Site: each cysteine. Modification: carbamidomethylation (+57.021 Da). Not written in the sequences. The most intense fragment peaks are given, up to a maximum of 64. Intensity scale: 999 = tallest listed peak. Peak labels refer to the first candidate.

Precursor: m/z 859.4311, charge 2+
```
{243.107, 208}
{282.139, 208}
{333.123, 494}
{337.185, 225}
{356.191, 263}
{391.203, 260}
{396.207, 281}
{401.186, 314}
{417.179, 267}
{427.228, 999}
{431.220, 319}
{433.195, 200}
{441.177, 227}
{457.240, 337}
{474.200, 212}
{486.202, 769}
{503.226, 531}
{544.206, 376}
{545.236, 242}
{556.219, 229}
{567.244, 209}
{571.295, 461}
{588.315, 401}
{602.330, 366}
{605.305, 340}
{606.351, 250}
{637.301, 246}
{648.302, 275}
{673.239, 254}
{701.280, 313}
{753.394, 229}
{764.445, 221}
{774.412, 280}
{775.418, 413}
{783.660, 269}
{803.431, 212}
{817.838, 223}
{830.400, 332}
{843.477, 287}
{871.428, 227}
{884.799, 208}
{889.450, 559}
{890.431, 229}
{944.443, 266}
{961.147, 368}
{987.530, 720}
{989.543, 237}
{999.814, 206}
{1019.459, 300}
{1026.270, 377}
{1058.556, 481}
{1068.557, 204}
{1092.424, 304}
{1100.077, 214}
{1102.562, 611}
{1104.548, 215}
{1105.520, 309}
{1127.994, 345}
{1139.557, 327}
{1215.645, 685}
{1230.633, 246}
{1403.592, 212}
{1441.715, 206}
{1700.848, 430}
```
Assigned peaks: 243.107 (y2) | 333.123 (internal SNM) | 356.191 (y3) | 457.240 (y4) | 474.200 (internal NMLD) | 486.202 (b5-17) | 503.226 (b5) | 774.412 (y7) | 830.400 (b8) | 871.428 (y8-17) | 944.443 (b9) | 987.530 (y9) | 1102.562 (y10) | 1215.645 (y11)
Best hit: GISNMLDVNGLFTLSH (0.99)
Mods: none | Molecular formula: C75H120N20O24S | Mass error: -1.7 ppm | Share of listed intensity explained: 28% | Bonds covered: 8 of 15 | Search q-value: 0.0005 | From protein: Ras suppressor protein 1 (RSU1, Q15404) | Position in protein: 26-41 | Observed mass: 1716.848 Da

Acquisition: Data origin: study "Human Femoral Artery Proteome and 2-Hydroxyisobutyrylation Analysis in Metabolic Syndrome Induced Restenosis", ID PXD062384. Origin (species): Homo sapiens. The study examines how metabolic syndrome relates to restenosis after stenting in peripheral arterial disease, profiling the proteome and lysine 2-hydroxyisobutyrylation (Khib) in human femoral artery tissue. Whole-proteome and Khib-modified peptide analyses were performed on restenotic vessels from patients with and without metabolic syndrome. Proteolysis was carried out with trypsin. Source instrument: timsTOF Pro. Where isotope peaks gave a fragment's charge, it was converted to its singly charged m/z.